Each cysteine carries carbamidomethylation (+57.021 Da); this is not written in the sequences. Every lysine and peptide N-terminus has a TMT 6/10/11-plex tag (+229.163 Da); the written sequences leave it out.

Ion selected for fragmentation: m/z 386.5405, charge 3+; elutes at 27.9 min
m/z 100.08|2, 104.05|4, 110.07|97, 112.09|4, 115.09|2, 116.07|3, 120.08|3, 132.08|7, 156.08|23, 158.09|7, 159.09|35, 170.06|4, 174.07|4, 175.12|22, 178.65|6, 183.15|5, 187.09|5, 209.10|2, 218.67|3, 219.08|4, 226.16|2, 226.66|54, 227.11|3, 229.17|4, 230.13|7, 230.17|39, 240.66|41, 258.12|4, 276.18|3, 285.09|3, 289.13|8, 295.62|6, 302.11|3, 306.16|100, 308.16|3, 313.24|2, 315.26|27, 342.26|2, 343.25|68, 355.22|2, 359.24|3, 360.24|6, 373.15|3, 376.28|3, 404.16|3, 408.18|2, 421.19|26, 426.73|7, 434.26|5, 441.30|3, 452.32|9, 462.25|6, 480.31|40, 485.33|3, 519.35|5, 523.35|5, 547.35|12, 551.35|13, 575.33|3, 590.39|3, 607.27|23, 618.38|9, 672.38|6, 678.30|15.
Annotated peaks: 306.16 y2, 110.07 Imm-H, 343.25 b1, 240.66 b2++, 480.31 b2, 230.17 whole tag, 159.09 Imm-W, 315.26 a1, 421.19 y3, 607.27 y4, 175.12 y1, 678.30 y5, 551.35 b3, 452.32 a2, 289.13 y2-NH3, 426.73 b5++, 230.13 int AW-CO, 158.09 y1-NH3, 295.62 y4-NH3++, 258.12 int AW, 104.05 Imm-M, 112.09 Imm-R-NH3, 404.16 y3-NH3, 302.11 int WD, 276.18 b3++, 373.15 int AWD, 209.10 int HA, 408.18 y6++
Candidates:
1. IHAWDMR - 99%
Elemental formula: C49[13C]4H81N14[15N]O12S
Explained intensity: 74%
Bonds covered: 6 of 6
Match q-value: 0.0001
Protein match: Thimet oligopeptidase (Thop1, P24155)
Residues: 332-338
Neutral mass: 1156.600 Da

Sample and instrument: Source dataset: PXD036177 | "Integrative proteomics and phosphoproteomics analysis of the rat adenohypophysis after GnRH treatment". Material from Rattus norvegicus was analysed. Recorded for this sample: material: adenohypophysis; multiplexed conditions: negative control and GnRH (gonadorelin) treated. The protease used was trypsin. The fragmentation method was HCD, and the measurements were made on Q Exactive HF.